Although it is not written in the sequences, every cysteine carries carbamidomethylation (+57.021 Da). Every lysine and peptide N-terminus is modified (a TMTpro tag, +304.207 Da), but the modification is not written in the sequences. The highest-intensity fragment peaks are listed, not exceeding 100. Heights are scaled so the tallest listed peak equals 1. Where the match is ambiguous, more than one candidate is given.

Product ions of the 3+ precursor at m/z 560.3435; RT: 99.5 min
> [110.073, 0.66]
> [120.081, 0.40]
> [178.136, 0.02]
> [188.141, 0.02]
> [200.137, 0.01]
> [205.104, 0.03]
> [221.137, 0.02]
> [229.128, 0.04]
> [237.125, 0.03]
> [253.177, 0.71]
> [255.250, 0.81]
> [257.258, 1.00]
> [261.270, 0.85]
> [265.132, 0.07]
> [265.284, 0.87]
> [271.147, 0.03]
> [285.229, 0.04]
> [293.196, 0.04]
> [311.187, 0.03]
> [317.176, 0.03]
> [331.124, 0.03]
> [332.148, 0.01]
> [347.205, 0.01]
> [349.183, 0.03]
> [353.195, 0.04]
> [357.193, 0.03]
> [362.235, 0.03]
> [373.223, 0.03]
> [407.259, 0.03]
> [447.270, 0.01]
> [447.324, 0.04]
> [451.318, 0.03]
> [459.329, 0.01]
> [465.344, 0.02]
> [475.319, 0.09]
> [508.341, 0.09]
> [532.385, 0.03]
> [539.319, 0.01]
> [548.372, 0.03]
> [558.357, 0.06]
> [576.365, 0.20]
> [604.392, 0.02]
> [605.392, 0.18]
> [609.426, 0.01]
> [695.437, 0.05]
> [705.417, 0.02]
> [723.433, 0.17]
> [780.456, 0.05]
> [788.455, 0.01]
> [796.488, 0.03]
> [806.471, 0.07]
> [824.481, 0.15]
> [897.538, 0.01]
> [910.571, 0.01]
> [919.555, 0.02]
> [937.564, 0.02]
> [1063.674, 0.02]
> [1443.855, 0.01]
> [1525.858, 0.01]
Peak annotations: y(1) at 451.32 | y(2) at 508.34 | y(3) at 605.39 | b(1) at 362.24 | b(2) at 475.32 | b(3) at 576.37 | b(4) at 723.43 | b(5) at 824.48 | b(6) at 937.56 | b(3)-18 at 558.36 | b(4)-18 at 705.42 | b(5)-18 at 806.47 | b(6)-18 at 919.56 | a(2) at 447.32 | a(3) at 548.37 | a(4) at 695.44 | a(5) at 796.49 | imm(H) at 110.07 | imm(F) at 120.08
Proposed peptide: GLTFTLHPGK, 99%
Modifications: only the fixed ones | Precursor mass error: +1.4 ppm | Share of listed intensity explained: 31% | Backbone bonds with an ion: 9 of 9 | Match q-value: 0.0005 | Stretches of unproven order: none

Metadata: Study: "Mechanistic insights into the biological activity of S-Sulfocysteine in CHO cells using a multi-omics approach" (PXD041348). Taxon: Cricetulus griseus. Experimental condition: run type: fraction series; strain: CHO-K1 GS; material: cells; extract: tryptic peptides, high pH reversed-phase fraction; fraction: fraction 4. The sample was digested using trypsin. These spectra were measured on timsTOF Pro.